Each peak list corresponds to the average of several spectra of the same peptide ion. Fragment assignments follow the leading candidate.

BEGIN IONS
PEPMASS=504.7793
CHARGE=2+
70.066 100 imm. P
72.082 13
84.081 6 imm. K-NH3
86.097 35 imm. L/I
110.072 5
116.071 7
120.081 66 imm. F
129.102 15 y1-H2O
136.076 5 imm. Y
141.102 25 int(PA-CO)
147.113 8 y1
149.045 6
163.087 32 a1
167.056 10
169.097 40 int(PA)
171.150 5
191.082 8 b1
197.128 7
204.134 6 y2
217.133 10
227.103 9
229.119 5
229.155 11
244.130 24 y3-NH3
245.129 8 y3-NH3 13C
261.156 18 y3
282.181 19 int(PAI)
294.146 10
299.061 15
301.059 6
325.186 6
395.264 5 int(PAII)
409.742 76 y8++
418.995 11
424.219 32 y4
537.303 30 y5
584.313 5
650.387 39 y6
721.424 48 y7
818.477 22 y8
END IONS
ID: (+43.01)-FPAIIYGGK 0.99
Chemical formula: C49H73N11O12
Theoretical neutral mass: 1007.5440 Da
Share of listed intensity explained: 82%
Backbone bonds with an ion: 8 of 8
Order not shown by the fragments: none

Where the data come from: The sample originates from Escherichia coli. Fragmented by HCD.